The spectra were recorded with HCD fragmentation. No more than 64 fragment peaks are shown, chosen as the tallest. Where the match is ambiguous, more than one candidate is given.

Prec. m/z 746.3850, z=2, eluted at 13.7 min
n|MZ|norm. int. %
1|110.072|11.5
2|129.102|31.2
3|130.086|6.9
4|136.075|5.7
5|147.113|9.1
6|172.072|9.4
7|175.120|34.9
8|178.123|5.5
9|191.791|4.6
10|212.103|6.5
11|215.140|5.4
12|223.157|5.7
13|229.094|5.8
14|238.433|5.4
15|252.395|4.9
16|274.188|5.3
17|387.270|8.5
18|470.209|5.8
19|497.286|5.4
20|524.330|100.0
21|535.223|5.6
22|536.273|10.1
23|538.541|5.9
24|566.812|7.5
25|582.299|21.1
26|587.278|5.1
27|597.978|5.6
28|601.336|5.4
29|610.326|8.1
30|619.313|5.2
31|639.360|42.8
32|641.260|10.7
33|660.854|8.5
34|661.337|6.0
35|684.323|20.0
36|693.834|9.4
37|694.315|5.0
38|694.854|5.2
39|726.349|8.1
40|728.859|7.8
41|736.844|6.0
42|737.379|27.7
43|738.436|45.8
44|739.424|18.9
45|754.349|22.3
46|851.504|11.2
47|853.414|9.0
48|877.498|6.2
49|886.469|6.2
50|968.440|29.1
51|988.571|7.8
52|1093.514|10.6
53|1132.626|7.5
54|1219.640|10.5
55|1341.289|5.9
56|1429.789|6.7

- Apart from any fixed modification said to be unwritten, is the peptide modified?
  Yes, record deamidation on N10.

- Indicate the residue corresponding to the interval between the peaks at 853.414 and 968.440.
  With a residue mass of 115.027, asparagine (N) with deamidation matches the gap of 115.026.

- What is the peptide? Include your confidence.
  GNTSGSHIVN[Deamidated]HLVR
Match confidence: 99%

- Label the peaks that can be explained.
  110.072 immonium H | 172.072 b2 | 175.120 y1 | 274.188 y2 | 387.270 y3 | 524.330 y4 | 566.812 y10++ | 601.336 y11-H2O++ | 610.326 y11++ | 639.360 y5 | 641.260 b7 | 660.854 y12++ | 726.349 a8 | 737.379 prec-H2O++ | 738.436 y6 | 754.349 b8 | 851.504 y7 | 853.414 b9 | 968.440 b10 | 988.571 y8 | 1132.626 y10 | 1219.640 y11

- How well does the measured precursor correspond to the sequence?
  The theoretical m/z is 746.3868, which gives an error of -2.4 ppm.

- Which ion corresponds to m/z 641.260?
  Identity of m/z 641.260: b7 - the first 7 residues (GNTSGSH), charge 1+.